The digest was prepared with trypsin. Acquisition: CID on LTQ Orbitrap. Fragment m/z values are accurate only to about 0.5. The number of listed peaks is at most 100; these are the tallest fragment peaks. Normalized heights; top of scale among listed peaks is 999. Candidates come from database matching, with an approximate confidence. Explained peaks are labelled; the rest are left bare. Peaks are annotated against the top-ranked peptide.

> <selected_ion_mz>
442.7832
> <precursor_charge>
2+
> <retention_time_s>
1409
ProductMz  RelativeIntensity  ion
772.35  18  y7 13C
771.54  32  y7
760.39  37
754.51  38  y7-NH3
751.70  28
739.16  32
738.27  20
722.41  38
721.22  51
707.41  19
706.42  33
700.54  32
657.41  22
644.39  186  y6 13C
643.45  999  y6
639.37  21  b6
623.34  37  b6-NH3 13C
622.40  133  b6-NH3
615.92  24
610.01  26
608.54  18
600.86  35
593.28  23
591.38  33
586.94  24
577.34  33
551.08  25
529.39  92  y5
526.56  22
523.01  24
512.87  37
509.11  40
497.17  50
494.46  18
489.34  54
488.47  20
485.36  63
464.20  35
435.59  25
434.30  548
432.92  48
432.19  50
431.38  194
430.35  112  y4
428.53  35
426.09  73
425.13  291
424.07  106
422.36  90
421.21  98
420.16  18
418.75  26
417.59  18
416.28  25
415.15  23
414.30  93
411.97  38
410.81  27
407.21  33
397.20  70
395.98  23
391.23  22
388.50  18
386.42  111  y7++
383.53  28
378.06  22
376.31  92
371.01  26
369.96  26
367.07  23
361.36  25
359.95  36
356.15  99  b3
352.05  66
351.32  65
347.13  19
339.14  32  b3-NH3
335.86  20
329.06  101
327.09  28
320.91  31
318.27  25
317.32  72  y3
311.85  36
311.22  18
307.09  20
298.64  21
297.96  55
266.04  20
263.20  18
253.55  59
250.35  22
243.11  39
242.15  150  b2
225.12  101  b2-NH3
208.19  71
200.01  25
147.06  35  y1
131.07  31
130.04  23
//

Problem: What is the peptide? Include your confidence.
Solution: LQNVIAVK
Chance of being right: 99%

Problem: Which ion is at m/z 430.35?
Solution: You are looking at y4 at m/z 430.35, which corresponds to the last 4 residues (IAVK), charge 1+.

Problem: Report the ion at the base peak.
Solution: The peak at m/z 643.45 is y6: the last 6 residues (NVIAVK), charge 1+.

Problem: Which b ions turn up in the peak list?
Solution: b2, b3 and b6.